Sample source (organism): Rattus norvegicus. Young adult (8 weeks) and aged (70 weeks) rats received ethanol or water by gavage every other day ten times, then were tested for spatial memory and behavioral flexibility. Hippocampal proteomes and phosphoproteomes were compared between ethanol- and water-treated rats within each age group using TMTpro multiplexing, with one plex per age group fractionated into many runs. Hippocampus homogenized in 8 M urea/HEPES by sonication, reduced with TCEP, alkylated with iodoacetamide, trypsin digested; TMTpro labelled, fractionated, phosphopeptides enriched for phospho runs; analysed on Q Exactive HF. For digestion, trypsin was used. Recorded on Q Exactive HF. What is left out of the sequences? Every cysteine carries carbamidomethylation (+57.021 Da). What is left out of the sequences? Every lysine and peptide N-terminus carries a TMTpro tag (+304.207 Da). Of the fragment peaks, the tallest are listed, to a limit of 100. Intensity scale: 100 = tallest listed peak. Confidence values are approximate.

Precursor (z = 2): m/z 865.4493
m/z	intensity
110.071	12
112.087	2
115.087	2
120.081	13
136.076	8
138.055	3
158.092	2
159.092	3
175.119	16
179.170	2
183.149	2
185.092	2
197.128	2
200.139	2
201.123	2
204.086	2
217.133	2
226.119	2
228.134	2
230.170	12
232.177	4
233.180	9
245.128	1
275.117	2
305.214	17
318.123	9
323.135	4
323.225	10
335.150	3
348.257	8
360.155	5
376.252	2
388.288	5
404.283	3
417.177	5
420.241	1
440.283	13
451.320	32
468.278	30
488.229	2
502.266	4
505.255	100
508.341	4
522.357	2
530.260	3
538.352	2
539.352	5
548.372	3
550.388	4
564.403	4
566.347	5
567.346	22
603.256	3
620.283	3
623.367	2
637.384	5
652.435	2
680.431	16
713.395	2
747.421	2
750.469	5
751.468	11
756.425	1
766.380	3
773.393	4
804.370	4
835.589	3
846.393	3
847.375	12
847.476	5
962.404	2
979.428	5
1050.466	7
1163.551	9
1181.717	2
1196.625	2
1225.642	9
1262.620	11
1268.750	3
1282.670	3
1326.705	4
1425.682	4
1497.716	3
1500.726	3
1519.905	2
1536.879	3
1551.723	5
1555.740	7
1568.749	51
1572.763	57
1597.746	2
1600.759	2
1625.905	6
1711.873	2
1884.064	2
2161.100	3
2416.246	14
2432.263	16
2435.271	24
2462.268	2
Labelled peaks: y1 175.12, y2 335.15, y4 505.26, y5 620.28, y8 979.43, y9 1050.47, y10 1163.55, y11 1262.62, b1 468.28, b2 567.35, b3 680.43, b4 751.47, b8 1225.64, b9 1282.67, y1-NH3 158.09, y2-NH3 318.12, y4-NH3 488.23, y5-NH3 603.26, y7-NH3 847.38, y8-NH3 962.40, a1 440.28, a2 539.35, a3 652.44, int(PF-CO) 217.13, int(PF) 245.13, int(DPF) 360.16, int(PFN[Deamidated]G) 417.18, int(PFN[Deamidated]GI) 530.26, Imm-R-NH3 112.09, Imm-F 120.08, Imm-Y 136.08, whole tag 305.21
Sequence: YVLADPFN[Deamidated]GICR
Posterior probability: 0.99
Lower-ranked matches: none
Modified residues: deamidation on N8; Elemental formula: C72[13C]7H121N17[15N]2O22S; Mass error: +0.6 ppm; Explained intensity: 46%; Bond coverage: 9 of 11; Protein match: Major facilitator superfamily domain-containing protein 6 (Mfsd6, A6INV8); Location: 21-32; Taxon: Rattus norvegicus; Measured neutral mass: 1728.884 Da